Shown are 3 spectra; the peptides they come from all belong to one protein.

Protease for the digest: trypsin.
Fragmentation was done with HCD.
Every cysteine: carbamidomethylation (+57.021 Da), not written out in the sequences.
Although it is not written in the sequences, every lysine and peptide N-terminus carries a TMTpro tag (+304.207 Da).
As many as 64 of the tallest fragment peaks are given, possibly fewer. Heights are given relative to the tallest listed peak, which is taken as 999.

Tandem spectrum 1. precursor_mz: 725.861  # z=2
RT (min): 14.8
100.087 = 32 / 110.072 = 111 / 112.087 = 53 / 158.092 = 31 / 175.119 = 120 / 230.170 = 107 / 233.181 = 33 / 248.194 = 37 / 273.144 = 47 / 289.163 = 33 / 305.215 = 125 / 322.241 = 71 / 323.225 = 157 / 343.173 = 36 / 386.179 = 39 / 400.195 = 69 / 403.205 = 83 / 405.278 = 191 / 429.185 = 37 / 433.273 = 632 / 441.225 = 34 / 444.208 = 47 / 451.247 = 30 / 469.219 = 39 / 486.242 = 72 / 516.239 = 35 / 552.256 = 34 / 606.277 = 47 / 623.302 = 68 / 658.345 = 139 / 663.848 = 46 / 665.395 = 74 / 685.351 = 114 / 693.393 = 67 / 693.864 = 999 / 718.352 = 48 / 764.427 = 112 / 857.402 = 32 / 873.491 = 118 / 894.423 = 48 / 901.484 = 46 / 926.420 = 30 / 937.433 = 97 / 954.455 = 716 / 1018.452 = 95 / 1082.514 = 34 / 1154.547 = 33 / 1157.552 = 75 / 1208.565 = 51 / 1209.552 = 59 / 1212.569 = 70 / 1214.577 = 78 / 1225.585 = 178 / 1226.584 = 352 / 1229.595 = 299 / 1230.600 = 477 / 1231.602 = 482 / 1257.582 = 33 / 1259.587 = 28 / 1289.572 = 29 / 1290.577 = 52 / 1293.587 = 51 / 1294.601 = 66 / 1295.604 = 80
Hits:
1) QPYAHM[+15.9949]NGGR 99%
Identified fragments:
* 693.864 = precursor-CH4SO++
* 954.455 = y9-CH4SO+
* 433.273 = b1+
* 405.278 = a1+
* 305.215 = tag ion
* 175.119 = y1+
* 873.491 = a5+
* 764.427 = b4+
* 110.072 = imm H
* 1018.452 = y9+
* 403.205 = y4+
* 665.395 = a3+
* 486.242 = y5-CH4SO+
* 623.302 = y6-CH4SO+
* 693.393 = b3+
* 112.087 = imm R-NH3
* 901.484 = b5+
* 386.179 = y4-NH3+
* 469.219 = int. PYAH
* 289.163 = y3+
* 857.402 = y8-CH4SO+
* 158.092 = y1-NH3+
* 451.247 = b5++
* 1259.587 = b9-NH3+

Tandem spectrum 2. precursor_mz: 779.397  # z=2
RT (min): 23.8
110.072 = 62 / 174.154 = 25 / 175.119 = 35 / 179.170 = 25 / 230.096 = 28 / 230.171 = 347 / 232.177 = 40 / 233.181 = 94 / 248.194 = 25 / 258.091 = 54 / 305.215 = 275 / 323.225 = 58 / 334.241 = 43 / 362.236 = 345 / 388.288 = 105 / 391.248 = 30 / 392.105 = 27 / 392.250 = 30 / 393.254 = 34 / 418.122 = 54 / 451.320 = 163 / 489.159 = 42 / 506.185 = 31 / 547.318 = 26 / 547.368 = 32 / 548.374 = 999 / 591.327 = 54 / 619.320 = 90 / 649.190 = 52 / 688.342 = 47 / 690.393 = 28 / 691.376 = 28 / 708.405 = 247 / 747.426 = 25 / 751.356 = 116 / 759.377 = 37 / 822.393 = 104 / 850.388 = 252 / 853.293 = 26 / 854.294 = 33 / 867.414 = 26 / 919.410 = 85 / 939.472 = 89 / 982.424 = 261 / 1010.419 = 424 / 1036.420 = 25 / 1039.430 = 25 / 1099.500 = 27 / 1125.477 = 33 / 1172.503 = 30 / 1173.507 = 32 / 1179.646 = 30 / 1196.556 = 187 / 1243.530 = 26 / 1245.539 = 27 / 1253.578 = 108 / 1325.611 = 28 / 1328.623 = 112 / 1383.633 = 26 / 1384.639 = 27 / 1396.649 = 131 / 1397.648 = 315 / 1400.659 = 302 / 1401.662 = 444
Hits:
1) GPCCACPK 99%
Identified fragments:
* 548.374 = y2+
* 1010.419 = b6+
* 362.236 = b1+
* 305.215 = tag ion
* 982.424 = a6+
* 850.388 = b5+
* 708.405 = y3+
* 1196.556 = y7+
* 451.320 = y1+
* 822.393 = a5+
* 619.320 = b3+
* 939.472 = y5+
* 258.091 = int. PC
* 591.327 = a3+
* 418.122 = int. PCC
* 649.190 = int. PCCAC
* 334.241 = a1+
* 489.159 = int. PCCA
* 690.393 = y3-H2O+
* 230.096 = int. PC-CO
* 691.376 = y3-NH3+
* 1099.500 = y6+
* 392.105 = int. CCA

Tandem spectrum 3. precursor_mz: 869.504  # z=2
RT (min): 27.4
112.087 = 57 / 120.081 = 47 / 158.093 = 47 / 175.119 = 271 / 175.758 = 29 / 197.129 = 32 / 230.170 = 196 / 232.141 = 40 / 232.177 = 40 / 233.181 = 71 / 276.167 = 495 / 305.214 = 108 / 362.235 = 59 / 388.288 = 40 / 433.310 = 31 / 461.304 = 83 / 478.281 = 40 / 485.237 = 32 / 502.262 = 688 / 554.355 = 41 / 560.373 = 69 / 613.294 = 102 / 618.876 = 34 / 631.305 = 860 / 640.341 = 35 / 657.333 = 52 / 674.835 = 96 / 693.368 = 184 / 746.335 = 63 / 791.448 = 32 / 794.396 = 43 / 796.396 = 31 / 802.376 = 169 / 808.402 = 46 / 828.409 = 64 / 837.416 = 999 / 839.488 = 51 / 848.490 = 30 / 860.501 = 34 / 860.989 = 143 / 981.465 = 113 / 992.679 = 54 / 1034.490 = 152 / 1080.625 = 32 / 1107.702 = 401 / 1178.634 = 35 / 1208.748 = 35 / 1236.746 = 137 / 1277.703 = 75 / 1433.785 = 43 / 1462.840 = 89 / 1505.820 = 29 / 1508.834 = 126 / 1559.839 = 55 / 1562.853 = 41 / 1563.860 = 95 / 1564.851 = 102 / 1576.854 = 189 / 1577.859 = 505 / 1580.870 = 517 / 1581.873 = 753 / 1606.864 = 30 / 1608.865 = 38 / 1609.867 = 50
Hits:
1) GVVKDEPETR 99%
Identified fragments:
* 631.305 = y5+
* 502.262 = y4+
* 276.167 = y2+
* 1107.702 = b5+
* 175.119 = y1+
* 860.989 = precursor-NH3++
* 1236.746 = b6+
* 305.214 = tag ion
* 613.294 = y5-H2O+
* 1462.840 = b8+
* 461.304 = b2+
* 1277.703 = y8+
* 560.373 = b3+
* 746.335 = y6+
* 362.235 = b1+
* 112.087 = imm R-NH3
* 992.679 = b4+
* 158.093 = y1-NH3+
* 554.355 = b5++
* 1208.748 = a6+
* 1178.634 = y7+
* 618.876 = b6++
* 860.501 = precursor-H2O++
* 485.237 = y4-NH3+
* 433.310 = a2+

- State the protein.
  Insulin-like growth factor 1 receptor (IGF1R, P08069, Homo sapiens).

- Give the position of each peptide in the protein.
  GPCCACPK (697-704), GVVKDEPETR (1020-1029), QPYAHMNGGR (1344-1353).

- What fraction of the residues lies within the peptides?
  Together they cover 28 out of 1367 residues (2%).